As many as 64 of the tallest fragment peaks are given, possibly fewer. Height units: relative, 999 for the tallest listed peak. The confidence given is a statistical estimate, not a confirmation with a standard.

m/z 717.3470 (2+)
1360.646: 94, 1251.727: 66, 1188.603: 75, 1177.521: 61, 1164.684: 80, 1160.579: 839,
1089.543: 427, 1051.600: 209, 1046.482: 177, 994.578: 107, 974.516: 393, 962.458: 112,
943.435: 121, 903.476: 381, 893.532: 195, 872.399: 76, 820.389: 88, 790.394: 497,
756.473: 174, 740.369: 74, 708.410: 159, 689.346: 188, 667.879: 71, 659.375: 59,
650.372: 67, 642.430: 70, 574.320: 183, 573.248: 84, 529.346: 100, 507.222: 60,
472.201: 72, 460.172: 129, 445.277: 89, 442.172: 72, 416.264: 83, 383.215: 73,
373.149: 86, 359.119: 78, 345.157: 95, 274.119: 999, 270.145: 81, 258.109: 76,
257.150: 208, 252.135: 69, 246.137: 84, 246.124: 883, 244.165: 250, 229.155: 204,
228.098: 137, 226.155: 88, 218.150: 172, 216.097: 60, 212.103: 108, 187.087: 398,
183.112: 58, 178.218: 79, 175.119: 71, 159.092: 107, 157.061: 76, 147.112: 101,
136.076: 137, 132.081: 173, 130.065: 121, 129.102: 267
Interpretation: SWADALTDENIAK - 0.99
PTMs: none | Precursor mass error: -2.8 ppm | Protein: Acyl-CoA reductase (Fjoh_2463, A5FH29) | Location: 66-78 | Observed mass: 1432.679 Da
Fragment annotation: 129.102 y1-H2O, 147.112 y1, 159.092 immonium W, 218.150 y2, 246.124 a2, 258.109 int(ADA), 274.119 b2, 345.157 b3, 359.119 int(DEN), 373.149 int(WAD), 442.172 b4-H2O, 445.277 y4, 472.201 int(DENI), 574.320 y5, 689.346 y6, 790.394 y7, 903.476 y8, 974.516 y9, 1089.543 y10, 1160.579 y11

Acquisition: The sample is from Flavobacterium johnsoniae UW101. The sample: strain: UW101; extract: SDS-PAGE gel bands, trypsin digest. Peptides were produced with trypsin as the protease. The peptides were measured on Orbitrap Fusion Lumos.